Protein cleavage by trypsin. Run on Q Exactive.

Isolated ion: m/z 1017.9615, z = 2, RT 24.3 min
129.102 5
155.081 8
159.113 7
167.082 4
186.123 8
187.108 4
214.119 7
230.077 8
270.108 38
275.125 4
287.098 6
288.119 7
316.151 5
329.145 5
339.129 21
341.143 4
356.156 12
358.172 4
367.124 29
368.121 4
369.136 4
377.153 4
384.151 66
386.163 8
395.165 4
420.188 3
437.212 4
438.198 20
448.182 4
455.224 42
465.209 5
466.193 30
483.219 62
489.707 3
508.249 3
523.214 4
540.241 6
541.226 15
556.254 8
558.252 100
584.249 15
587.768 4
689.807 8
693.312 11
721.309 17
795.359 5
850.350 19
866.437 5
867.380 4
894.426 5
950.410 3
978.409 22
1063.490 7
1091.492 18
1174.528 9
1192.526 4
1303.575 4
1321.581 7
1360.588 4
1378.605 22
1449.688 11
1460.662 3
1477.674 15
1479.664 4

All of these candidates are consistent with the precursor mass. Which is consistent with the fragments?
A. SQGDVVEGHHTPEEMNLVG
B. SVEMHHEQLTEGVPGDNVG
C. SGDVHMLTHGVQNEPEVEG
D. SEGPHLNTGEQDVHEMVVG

Candidate B. Matched b and y ions: 0 for A, 12 for B, 0 for C and 0 for D.

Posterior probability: 99%
Ion assignments:
- a2, 159.113
- b2, 187.108
- int(PGD), 270.108
- int(GDN), 287.098
- int(TEG), 288.119
- b3, 316.151
- int(DNV), 329.145
- int(HEQ-H2O), 377.153
- int(PGDN), 384.151
- y4-H2O, 386.163
- int(HEQ), 395.165
- int(PGDNV), 483.219
- int(HEQL), 508.249
- y6-H2O, 540.241
- y6-NH3, 541.226
- a5, 556.254
- y6, 558.252
- b5, 584.249
- b10-H2O(2+), 587.768
- b12(2+), 689.807
- a6, 693.312
- b6, 721.309
- b7, 850.350
- a8, 950.410
- b8, 978.409
- b9, 1091.492
- b10-H2O, 1174.528
- b11-H2O, 1303.575
- b11, 1321.581
- b12-H2O, 1360.588
- b12, 1378.605
- a13, 1449.688
- b13, 1477.674